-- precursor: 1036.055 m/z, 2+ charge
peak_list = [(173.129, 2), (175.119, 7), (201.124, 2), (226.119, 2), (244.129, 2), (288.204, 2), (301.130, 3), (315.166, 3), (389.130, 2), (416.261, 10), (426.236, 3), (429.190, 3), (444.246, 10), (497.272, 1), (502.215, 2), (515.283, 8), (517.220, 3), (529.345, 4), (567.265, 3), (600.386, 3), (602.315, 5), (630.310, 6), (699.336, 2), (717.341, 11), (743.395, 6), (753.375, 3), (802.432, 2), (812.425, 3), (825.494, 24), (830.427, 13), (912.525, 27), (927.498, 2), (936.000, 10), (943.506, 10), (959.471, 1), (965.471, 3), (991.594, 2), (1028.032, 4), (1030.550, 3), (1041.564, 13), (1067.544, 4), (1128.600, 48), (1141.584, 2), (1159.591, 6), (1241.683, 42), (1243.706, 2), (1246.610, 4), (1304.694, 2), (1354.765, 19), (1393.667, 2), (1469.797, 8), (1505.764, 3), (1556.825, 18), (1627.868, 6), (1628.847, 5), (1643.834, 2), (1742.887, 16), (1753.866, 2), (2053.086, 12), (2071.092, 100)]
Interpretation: SLKDASDILSESPQAIQLR
How sure: almost certain
PTMs: none
Formula: C88H151N25O32
Monoisotopic mass: 2070.0957 Da
Matched intensity: 86%
Backbone bonds with an ion: 16 of 18
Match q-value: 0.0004
Protein: Band 7 domain-containing protein (NEMVEDRAFT_v1g98301, A7RZ13)
Residues: 159-177
Peak labels: y1 (175.119), y2 (288.204), y3 (416.261), y4 (529.345), y5 (600.386), y7 (825.494), y8 (912.525), y9 (1041.564), y10 (1128.600), y11 (1241.683), y12 (1354.765), y13 (1469.797), y14 (1556.825), y15 (1627.868), y16 (1742.887), y17 2+ (936.000), b2 (201.124), b4 (444.246), b5 (515.283), b6 (602.315), b7 (717.341), b8 (830.427), b9 (943.506), b10 (1030.550), b11 (1159.591), b12 (1246.610), b4-H2O (426.236), b5-H2O (497.272), b7-H2O (699.336), b8-H2O (812.425), b11-H2O (1141.584), a2 (173.129), a8 (802.432), p (2071.092), int. PQ (226.119), int. KD (244.129), int. KDA (315.166), int. DASD (389.130)

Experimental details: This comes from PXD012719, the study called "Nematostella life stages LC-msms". The sample was sourced from Nematostella vectensis. The proteins had been digested by trypsin. Data acquired on Q Exactive. Where isotope peaks gave a fragment's charge, it was converted to its singly charged m/z.